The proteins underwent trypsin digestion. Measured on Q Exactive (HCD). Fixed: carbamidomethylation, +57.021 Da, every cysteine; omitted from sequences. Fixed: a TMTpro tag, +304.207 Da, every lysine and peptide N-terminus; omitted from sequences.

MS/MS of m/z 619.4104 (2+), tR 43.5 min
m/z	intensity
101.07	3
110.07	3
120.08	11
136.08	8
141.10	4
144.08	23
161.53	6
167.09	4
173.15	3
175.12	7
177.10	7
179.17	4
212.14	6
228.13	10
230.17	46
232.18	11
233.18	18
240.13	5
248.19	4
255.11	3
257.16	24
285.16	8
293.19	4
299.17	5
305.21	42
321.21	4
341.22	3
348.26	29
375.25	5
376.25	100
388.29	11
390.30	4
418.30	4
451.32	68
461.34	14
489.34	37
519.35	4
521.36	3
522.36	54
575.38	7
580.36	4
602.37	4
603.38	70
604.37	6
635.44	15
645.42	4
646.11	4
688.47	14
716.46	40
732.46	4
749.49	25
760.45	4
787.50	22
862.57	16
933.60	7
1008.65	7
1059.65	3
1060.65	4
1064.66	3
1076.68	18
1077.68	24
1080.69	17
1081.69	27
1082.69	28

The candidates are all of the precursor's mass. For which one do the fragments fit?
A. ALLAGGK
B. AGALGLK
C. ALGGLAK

(C)

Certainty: 0.95
Fragment assignments: 228.13 (internal-LGG), 299.17 (internal-GGLA), 305.21 (cleaved tag), 341.22 (internal-LGGL), 348.26 (a1), 375.25 (y5²⁺), 376.25 (b1), 451.32 (y1), 461.34 (a2), 489.34 (b2), 522.36 (y2), 575.38 (a4), 603.38 (b4), 635.44 (y3), 688.47 (a5), 716.46 (b5), 732.46 (y5-NH3), 749.49 (y5), 787.50 (b6), 862.57 (y6)